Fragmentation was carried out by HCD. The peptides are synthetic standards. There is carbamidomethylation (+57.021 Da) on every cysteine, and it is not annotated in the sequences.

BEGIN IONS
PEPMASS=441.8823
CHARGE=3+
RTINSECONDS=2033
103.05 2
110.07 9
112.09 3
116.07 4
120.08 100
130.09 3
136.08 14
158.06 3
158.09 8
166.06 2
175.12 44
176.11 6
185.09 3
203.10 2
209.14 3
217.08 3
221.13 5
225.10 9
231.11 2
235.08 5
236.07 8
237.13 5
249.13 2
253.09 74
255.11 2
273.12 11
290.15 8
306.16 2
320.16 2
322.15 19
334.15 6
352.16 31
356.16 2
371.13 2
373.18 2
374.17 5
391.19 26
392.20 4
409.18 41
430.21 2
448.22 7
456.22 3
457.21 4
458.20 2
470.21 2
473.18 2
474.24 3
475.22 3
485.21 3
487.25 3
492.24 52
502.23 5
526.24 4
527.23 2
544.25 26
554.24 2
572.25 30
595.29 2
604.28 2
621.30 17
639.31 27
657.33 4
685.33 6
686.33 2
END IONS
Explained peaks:
y1 175.12
y2 290.15
y3 391.19
y4 492.24
y5 639.31
y5^2+ 320.16
b2 253.09
b3 352.16
b4 409.18
b5 572.25
b6 685.33
y1-NH3 158.09
y2-NH3 273.12
y3-H2O 373.18
y3-NH3 374.17
y4-NH3 475.22
y5-H2O 621.30
b2-H2O 235.08
b3-H2O 334.15
b5-H2O 554.24
a2 225.10
a5 544.25
a6 657.33
internal TT-H2O 185.09
internal TT 203.10
internal HV-CO 209.14
internal TD 217.08
internal FT-CO 221.13
internal FT-H2O 231.11
internal HV 237.13
internal FT 249.13
imm H 110.07
imm R-NH3 112.09
imm F 120.08
imm Y 136.08
Leading candidate: DHVGYIFTTDR (confidence 99%)
Backbone bonds with an ion: 9 of 10; Precursor neutral mass: 1322.625 Da; Order not fixed by the main ion series: D1-H2